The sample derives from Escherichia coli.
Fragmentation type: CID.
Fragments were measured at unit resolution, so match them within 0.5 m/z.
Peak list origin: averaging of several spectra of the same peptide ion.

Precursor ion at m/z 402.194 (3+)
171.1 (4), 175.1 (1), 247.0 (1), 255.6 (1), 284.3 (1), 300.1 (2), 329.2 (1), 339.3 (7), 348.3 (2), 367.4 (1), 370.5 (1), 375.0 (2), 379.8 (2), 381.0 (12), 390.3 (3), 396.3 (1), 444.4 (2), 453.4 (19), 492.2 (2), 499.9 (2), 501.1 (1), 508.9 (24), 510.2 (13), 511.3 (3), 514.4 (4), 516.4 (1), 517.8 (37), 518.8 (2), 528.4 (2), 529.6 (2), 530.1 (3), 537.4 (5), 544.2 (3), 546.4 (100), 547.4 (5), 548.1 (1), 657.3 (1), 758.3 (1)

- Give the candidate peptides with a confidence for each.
  LGEFTM[Oxidation]PEHK, 0.99

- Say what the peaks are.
  171.1 (b(2)) | 339.3 (b(6)-H2O(2+)) | 379.8 (y(6)(2+)) | 444.4 (y(7)-H2O(2+)) | 453.4 (y(7)(2+)) | 508.9 (y(8)-H2O(2+)) | 510.2 (y(4)) | 511.3 (y(4) 13C) | 517.8 (y(8)(2+)) | 537.4 (y(9)-H2O(2+)) | 546.4 (y(9)(2+))

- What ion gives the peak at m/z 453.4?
  The peak at m/z 453.4 is the ion y(7)(2+), which here means the last 7 residues (FTMPEHK), charge 2+.

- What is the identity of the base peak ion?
  At m/z 546.4: y(9)(2+), corresponding to the last 9 residues (GEFTMPEHK), charge 2+.